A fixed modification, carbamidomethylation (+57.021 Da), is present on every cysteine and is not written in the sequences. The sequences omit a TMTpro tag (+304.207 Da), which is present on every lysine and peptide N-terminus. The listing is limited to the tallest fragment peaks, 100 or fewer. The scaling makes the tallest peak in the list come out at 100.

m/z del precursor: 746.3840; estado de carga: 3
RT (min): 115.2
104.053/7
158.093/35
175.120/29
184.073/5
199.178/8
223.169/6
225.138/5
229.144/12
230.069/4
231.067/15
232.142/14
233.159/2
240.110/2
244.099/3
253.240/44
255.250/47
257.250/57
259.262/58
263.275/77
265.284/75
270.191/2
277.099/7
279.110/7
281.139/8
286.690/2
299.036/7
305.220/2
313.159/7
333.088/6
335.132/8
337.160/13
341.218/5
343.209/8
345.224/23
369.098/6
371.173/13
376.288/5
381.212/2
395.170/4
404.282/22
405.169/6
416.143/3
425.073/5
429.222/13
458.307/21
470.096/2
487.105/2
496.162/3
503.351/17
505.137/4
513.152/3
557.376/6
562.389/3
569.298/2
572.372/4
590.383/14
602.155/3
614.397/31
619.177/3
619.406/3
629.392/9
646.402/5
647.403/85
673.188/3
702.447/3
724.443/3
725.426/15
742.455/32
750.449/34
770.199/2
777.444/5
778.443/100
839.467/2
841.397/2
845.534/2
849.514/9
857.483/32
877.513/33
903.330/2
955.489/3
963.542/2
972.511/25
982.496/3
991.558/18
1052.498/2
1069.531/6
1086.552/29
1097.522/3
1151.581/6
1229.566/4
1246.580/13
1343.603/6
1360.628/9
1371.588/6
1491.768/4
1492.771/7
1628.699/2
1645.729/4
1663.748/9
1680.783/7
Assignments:
- 175.120: y1
- 232.142: y2
- 345.224: y3
- 458.307: y4
- 557.376: y5
- 614.397: y6
- 742.455: y7
- 857.483: y8
- 972.511: y9
- 1086.552: y10
- 1246.580: y11
- 1360.628: y12
- 404.282: b1
- 503.351: b2
- 590.383: b3
- 647.403: b4
- 778.443: b5
- 877.513: b6
- 991.558: b7
- 1151.581: b8
- 158.093: y1-NH3
- 725.426: y7-NH3
- 839.467: y8-H2O
- 955.489: y9-NH3
- 1069.531: y10-NH3
- 1229.566: y11-NH3
- 1343.603: y12-NH3
- 572.372: b3-H2O
- 629.392: b4-H2O
- 1663.748: b13-NH3
- 376.288: a1
- 562.389: a3
- 619.406: a4
- 750.449: a5
- 849.514: a6
- 416.143: DDQG internal
- 505.137: CNDD internal
- 104.053: M immonium
ID: VVSGMVNCNDDQGVLLGR
Probability: 99%
PTMs: only the fixed ones; Molecular formula: C86[13C]7H158N26[15N]2O31S2; Theoretical neutral mass: 2236.1265 Da; Intensity explained: 53%; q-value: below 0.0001; Source protein: Protein-glutamine gamma-glutamyltransferase 2 (Tgm2, G3GXZ0); Taxon: Cricetulus griseus; Precursor neutral mass: 2236.130 Da; Order not fixed by the main ion series: none

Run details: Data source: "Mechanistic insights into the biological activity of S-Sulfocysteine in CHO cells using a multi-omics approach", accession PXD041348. Sample from Cricetulus griseus. Recorded for this sample: run type: fraction series; strain: CHO-K1 GS; material: cells; extract: tryptic peptides, high pH reversed-phase fraction; fraction: fraction 3. Digest: trypsin. Run on timsTOF Pro.